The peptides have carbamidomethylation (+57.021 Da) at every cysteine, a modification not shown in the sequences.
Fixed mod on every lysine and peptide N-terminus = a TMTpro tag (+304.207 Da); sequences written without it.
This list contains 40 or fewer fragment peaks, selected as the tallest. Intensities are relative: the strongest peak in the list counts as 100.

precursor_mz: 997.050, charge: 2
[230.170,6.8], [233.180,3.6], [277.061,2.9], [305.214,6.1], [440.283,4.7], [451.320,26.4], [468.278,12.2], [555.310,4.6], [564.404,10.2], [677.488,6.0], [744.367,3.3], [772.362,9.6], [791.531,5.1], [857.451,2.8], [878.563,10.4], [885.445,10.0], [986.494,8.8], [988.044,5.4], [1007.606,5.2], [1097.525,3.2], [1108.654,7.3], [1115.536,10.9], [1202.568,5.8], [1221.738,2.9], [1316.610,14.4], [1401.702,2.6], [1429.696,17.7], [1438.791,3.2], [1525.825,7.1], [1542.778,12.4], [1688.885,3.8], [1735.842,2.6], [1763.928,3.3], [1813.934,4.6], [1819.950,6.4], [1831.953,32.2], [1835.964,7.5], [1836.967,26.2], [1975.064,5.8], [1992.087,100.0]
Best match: YSGCLTESNLIK
How sure: almost certain, 99%
Modifications: only the fixed ones | Matched intensity: 52% | Backbone bonds with an ion: 10 of 11 | Protein's organism: Rattus norvegicus | Order taken from the database: G3-C4
Assigned peaks: y1 (451.320), y2 (564.404), y3 (677.488), y4 (791.531), y5 (878.563), y6 (1007.606), y7 (1108.654), y8 (1221.738), y10 (1438.791), y11 (1525.825), b1 (468.278), b2 (555.310), b4 (772.362), b5 (885.445), b6 (986.494), b7 (1115.536), b8 (1202.568), b9 (1316.610), b10 (1429.696), b11 (1542.778), b7-H2O (1097.525), a1 (440.283), a4 (744.367), a5 (857.451), a10 (1401.702), p-H2O(2+) (988.044), intact tag (305.214)

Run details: Species sampled: Rattus norvegicus. Sample conditions: material: hippocampus; time: young adult (8 weeks old at start); tmt mix: ethanol gavage and water gavage rats; fraction: 6. Protease used: trypsin. Instrument | Q Exactive HF.